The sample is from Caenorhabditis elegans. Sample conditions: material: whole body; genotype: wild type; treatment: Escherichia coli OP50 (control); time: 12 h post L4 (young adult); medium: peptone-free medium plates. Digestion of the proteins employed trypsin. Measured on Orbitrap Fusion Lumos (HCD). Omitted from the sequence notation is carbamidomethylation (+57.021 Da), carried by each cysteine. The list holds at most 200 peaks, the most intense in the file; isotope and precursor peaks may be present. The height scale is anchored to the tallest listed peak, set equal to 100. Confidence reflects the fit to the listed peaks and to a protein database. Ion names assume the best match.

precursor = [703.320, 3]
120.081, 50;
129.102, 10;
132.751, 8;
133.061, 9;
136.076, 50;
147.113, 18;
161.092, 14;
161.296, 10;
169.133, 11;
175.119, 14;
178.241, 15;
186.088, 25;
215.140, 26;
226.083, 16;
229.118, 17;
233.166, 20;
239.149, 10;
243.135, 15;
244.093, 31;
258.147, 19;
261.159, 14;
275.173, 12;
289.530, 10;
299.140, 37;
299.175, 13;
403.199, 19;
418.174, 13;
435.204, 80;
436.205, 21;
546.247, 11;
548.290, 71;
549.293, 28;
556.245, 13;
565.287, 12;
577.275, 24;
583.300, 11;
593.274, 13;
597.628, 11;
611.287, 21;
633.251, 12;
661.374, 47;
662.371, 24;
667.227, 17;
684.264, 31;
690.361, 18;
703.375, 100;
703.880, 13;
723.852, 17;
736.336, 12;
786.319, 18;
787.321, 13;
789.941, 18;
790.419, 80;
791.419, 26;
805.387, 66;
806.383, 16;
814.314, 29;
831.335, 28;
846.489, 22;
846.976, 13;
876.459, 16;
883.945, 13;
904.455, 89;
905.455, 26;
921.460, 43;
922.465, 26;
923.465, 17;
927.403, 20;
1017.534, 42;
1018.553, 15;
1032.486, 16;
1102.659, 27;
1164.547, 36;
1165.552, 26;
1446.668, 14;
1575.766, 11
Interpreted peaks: F immonium (120.081), y1-H2O+ (129.102), Y immonium (136.076), y1+ (147.113), int. EL-CO (215.140), int. NE-H2O (226.083), int. ID (229.118), int. FI-CO (233.166), int. EL (243.135), int. NE (244.093), y2-NH3+ (258.147), int. FI (261.159), y2+ (275.173), a2+ (299.140), y3-NH3+ (418.174), y3+ (435.204), y3+ iso1 (436.205), y4+ (548.290), y4+ iso1 (549.293), y5+ (661.374), y5+ iso1 (662.371), b6+ (684.264), y6+ (790.419), y6+ iso1 (791.419), b7-NH3+ (814.314), b7+ (831.335), y7+ (921.460), y7+ iso1 (922.465), y7+ iso2 (923.465), b8-NH3+ (927.403), y8-NH3+ (1032.486), y9+ (1164.547), y9+ iso1 (1165.552)
Top hit: YYGGNEFIDQMELLCQK [0.99]
Mods: only the fixed ones | Formula: C93H138N22O30S2 | Monoisotopic mass: 2106.9391 Da | Intensity explained: 53% | Cleavages seen: 10 of 16 | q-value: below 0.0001 | Protein: Serine hydroxymethyltransferase (mel-32, P50432) | Protein's organism: Caenorhabditis elegans | Precursor neutral mass: 2106.938 Da